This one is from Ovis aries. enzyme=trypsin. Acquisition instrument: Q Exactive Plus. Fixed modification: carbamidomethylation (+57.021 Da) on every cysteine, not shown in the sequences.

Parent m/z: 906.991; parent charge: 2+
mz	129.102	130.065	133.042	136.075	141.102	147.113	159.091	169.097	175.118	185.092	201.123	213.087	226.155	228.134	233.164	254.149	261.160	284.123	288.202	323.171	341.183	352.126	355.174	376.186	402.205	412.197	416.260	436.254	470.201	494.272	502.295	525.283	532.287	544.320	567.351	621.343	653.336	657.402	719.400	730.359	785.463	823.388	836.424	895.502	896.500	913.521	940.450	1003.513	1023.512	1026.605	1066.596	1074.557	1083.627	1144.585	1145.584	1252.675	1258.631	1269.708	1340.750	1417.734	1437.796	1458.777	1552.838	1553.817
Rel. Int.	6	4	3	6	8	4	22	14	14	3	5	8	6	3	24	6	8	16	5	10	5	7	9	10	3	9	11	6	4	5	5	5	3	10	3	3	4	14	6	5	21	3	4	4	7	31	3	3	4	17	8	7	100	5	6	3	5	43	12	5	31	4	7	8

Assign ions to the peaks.
175.118  y1
288.202  y2
416.260  y3
544.320  y4
657.402  y5
785.463  y6
913.521  y7
1026.605  y8
1083.627  y9
1269.708  y10
1340.750  y11
1437.796  y12
719.400  y12^2+
1552.838  y13
261.160  b2
376.186  b3
730.359  b6
896.500  y7-17
1066.596  y9-17
1252.675  y10-17
233.164  a2
141.102  internal PA-28
169.097  internal PA
185.092  internal DP-28
213.087  internal DP
284.123  internal DPA
355.174  internal PAW
412.197  internal PAWG
470.201  internal DPAW
525.283  internal PAWGL
653.336  internal PAWGLQ
159.091  Imm-W

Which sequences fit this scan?
  FLDPAWGLQQLQQLR [0.99]